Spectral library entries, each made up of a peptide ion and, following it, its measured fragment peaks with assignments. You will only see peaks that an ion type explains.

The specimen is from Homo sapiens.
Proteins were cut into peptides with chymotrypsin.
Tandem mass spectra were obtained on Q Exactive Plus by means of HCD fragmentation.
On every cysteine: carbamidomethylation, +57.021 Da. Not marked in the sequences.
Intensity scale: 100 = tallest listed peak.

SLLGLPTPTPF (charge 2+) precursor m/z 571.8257
263.138; 100.00 [y_2]
173.128; 25.61 [a_2]
199.107; 19.68 [int. PT]
201.123; 19.52 [b_2]
397.207; 13.01 [int. PTPT]
371.229; 12.87 [b_4]
353.218; 10.66 [b_4-H2O]
461.237; 10.06 [y_4]
171.113; 8.41 [int. LG]
659.340; 8.39 [y_6]
443.229; 7.58 [y_4-H2O]
181.097; 6.21 [int. PT-H2O]
456.319; 6.15 [a_5]
484.314; 5.64 [b_5]
120.081; 5.10 [imm(F)]
314.206; 3.96 [b_3]
466.299; 3.79 [b_5-H2O]
641.328; 3.47 [y_6-H2O]
296.196; 3.27 [b_3-H2O]
369.212; 2.95 [int. GLPT]
166.086; 2.87 [y_1]
364.187; 2.72 [y_3]
343.232; 2.53 [a_4]
284.196; 2.21 [int. LLG]
562.285; 2.12 [y_5]
312.191; 1.82 [int. LPT]
143.118; 1.51 [int. LG-CO]
How sure: 99%

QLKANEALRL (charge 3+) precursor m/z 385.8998
401.287; 100.00 [y_3]
472.323; 67.24 [y_4]
288.202; 58.64 [y_2]
379.896; 29.88 [precursor-H2O+++]
102.055; 27.59 [imm(E)]
424.255; 19.24 [b_4-NH3]
538.296; 18.85 [b_5-NH3]
601.367; 18.21 [y_5]
786.445; 17.08 [y_7]
132.102; 14.95 [y_1]
715.409; 12.88 [y_6]
271.176; 11.60 [y_2-NH3]
583.355; 8.90 [y_5-H2O]
269.161; 8.61 [b_5-H2O++]
224.140; 8.23 [b_2-H2O]
457.777; 8.19 [y_8++]
101.071; 7.31 [a_1]
270.192; 6.67 [y_2-H2O]
225.122; 6.66 [b_2-NH3]
667.335; 6.29 [b_6-NH3]
353.218; 6.21 [b_3-NH3]
423.270; 5.17 [b_4-H2O]
How sure: 99%